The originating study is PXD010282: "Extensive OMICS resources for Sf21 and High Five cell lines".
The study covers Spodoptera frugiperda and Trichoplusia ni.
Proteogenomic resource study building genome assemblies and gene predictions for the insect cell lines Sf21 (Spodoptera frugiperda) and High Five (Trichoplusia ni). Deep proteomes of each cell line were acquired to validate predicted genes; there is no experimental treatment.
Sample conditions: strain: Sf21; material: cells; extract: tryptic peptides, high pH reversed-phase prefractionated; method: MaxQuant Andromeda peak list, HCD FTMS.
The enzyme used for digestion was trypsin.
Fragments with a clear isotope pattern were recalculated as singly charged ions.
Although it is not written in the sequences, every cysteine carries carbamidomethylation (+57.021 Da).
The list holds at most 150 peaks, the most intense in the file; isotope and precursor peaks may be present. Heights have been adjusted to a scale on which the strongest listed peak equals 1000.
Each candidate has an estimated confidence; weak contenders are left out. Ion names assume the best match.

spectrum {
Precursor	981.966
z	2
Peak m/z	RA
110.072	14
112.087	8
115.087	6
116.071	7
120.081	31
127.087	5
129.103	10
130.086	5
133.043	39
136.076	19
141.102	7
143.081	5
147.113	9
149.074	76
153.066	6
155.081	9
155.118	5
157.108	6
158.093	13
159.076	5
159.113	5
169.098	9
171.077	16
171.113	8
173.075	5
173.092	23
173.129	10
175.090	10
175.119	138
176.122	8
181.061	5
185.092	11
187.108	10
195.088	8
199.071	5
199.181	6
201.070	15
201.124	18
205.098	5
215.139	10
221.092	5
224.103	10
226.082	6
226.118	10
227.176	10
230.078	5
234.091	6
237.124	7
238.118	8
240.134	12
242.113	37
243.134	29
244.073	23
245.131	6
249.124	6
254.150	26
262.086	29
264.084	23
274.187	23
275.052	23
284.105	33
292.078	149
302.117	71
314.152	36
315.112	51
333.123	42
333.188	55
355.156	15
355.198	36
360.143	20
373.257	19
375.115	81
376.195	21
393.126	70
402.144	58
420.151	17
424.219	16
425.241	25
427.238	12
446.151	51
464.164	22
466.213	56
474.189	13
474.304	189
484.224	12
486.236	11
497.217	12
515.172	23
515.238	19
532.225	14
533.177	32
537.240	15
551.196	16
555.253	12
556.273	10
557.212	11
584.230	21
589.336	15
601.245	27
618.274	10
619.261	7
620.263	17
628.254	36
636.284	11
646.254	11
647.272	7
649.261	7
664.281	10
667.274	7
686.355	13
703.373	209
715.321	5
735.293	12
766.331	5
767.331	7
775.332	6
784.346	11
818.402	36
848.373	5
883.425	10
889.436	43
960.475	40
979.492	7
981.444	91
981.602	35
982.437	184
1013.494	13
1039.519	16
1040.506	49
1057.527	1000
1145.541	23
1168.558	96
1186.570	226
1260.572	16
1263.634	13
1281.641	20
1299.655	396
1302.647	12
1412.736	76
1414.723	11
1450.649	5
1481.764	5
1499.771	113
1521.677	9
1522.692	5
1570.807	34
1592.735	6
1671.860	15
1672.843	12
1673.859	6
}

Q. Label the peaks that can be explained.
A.
mz,ion
175.119,y(1)
274.187,y(2)
373.257,y(3)
474.304,y(4)
589.336,y(5)
703.373,y(6)
818.402,y(7)
889.436,y(8)
960.475,y(9)
1057.527,y(10)
1186.570,y(11)
1299.655,y(12)
1412.736,y(13)
1499.771,y(14)
1570.807,y(15)
1671.860,y(16)
292.078,b(2)
393.126,b(3)
464.164,b(4)
551.196,b(5)
664.281,b(6)
1145.541,b(11)
1260.572,b(12)
157.108,y(1)-H2O
158.093,y(1)-NH3
1039.519,y(10)-H2O
1040.506,y(10)-NH3
1168.558,y(11)-H2O
1281.641,y(12)-H2O
1481.764,y(14)-H2O
375.115,b(3)-H2O
446.151,b(4)-H2O
264.084,a(2)
636.284,a(6)
115.087,int. AA-CO
141.102,int. PA-CO
143.081,int. AA
155.081,int. TA-H2O
159.076,int. AS
169.098,int. PA
173.092,int. TA
173.129,int. SI-CO
199.181,int. IL-CO
201.124,int. SI
215.139,int. LE-CO
227.176,int. IL
230.078,int. DN
234.091,int. CT-CO
240.134,int. PAA
243.134,int. LE
244.073,int. CT-H2O
262.086,int. CT
315.112,int. CTA-H2O
333.123,int. CTA
584.230,int. PAADND
112.087,R-NH3 immonium
133.043,C(cam) immonium
176.122,y(1) iso1

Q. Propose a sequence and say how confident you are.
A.
1. MCTASILEPAADNDTVVR (near certain, 99%)

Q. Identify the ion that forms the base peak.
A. At m/z 1057.527: y(10), corresponding to the last 10 residues (PAADNDTVVR), charge 1+.

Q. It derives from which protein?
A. SFRICE_020427 (SFRICE_020427, A0A2H1WH17, Spodoptera frugiperda), residues 879 to 896; it is shared, with other genes numbering 1.